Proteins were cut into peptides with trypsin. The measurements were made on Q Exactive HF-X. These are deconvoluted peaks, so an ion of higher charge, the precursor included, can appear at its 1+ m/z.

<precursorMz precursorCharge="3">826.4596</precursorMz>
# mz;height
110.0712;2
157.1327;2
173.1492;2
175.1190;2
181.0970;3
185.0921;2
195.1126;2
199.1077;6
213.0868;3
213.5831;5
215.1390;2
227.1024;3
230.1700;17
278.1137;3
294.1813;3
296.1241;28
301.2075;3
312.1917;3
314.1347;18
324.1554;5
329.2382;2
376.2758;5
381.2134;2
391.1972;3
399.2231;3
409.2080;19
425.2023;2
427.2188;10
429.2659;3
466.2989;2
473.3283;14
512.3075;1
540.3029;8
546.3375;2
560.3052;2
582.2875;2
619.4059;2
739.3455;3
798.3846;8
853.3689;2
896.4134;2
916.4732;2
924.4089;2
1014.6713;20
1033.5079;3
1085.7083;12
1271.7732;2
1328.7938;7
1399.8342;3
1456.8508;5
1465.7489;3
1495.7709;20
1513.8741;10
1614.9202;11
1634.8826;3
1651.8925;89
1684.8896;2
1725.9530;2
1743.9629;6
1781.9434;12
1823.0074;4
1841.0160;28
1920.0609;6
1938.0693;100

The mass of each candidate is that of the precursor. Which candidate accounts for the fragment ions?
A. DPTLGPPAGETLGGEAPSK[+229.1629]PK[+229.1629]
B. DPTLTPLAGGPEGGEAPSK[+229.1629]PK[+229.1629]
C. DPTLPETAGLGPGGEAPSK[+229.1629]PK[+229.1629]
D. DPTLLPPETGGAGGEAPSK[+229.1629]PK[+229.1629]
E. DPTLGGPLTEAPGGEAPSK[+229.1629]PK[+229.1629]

D, that is, DPTLLPPETGGAGGEAPSK[+229.1629]PK[+229.1629]. For the b and y ions, the match counts are 9 for A, 9 for B, 9 for C, 17 for D and 9 for E.

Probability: 99%
Interpreted peaks: internal PT-H2O 181.0970; a2 185.0921; internal PP 195.1126; internal PT 199.1077; b2 213.0868; internal TL 215.1390; internal PE 227.1024; intact tag 230.1700; internal PTL-H2O 294.1813; b3-H2O 296.1241; internal PTL 312.1917; b3 314.1347; internal PPE 324.1554; y1 376.2758; a4 399.2231; b4-H2O 409.2080; internal PPET 425.2023; b4 427.2188; y2 473.3283; a5 512.3075; b5 540.3029; y5 1014.6713; y6 1085.7083; y8 1271.7732; y9 1328.7938; y10 1399.8342; y11 1456.8508; y12 1513.8741; y13 1614.9202; y14-H2O 1725.9530; y14 1743.9629; y15-H2O 1823.0074; y15 1841.0160; y16-H2O 1920.0609; y16 1938.0693